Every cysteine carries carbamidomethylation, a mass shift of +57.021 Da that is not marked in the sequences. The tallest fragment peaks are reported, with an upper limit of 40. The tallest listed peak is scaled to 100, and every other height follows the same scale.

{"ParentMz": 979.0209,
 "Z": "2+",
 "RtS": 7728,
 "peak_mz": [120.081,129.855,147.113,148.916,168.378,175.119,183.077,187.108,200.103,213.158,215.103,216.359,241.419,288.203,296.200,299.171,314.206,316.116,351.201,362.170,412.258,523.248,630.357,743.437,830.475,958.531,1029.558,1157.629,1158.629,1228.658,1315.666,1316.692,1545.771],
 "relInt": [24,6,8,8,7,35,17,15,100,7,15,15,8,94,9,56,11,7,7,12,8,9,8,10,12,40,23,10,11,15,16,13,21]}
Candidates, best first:
1) AQVITESAQAGASIINDIR | 99%
PTMs: none; Calculated monoisotopic mass: 1956.0276 Da; Precursor error: -0.2 ppm; Matched intensity: 74%; Backbone bonds with an ion: 12 of 18; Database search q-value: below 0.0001; Protein: Dihydropteroate synthase (folP, B4F2B4); Location: 100-118; Taxon: Proteus mirabilis; Order not shown by the fragments: A1-Q2, T5-S7, G11-A12, I15-D17
Interpreted peaks: 175.119 -> y1, 288.203 -> y2, 630.357 -> y5, 743.437 -> y6, 830.475 -> y7, 958.531 -> y9, 1029.558 -> y10, 1157.629 -> y11, 1228.658 -> y12, 1545.771 -> y15, 200.103 -> b2, 299.171 -> b3, 412.258 -> b4, 183.077 -> b2-NH3, 213.158 -> VI internal, 296.200 -> VIT-H2O internal, 314.206 -> VIT internal, 1158.629 -> y11 13C

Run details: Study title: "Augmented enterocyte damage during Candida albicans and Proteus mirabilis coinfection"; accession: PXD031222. Organisms in this study: Candida albicans and Proteus mirabilis HI4320. Conditions of this sample: strain: HI4320; medium: KBM cell culture medium; treatment: none (unconditioned medium); time: 5 h. The proteins had been digested by trypsin. MS/MS acquired on Q Exactive HF.